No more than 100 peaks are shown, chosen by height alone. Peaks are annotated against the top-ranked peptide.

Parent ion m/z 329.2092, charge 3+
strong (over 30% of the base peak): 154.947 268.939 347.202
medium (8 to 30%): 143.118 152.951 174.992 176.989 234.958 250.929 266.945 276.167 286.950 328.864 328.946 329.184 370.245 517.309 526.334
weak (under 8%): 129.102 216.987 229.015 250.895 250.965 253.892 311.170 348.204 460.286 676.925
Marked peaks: 276.17 (y2 +TR) | 347.20 (y3 +A) | 460.29 (y4 +L) | 517.31 (y5 +G) | 370.25 (b4) | 526.33 (b6 +VG) | 348.20 (y3 M+1)
Leading candidate: KALGVGLATR 0.99
PTMs: none
Chemical formula: C43H80N14O12
Precursor mass error: -2.3 ppm
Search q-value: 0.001
Source protein: Myelin P2 protein (PMP2, P02689)
Protein positions: 22-31
Precursor neutral mass: 984.606 Da
Residues whose order the peaks leave open: K1-G4, T9-R10

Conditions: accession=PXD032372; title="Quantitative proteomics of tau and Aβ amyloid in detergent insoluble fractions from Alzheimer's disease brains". Material from Homo sapiens was analysed. Experimental condition: material: frontal cortex; clinical group: Alzheimer's disease. Proteins were proteolysed with Lys-N. Fragmentation was carried out by HCD, with Orbitrap Eclipse as the instrument.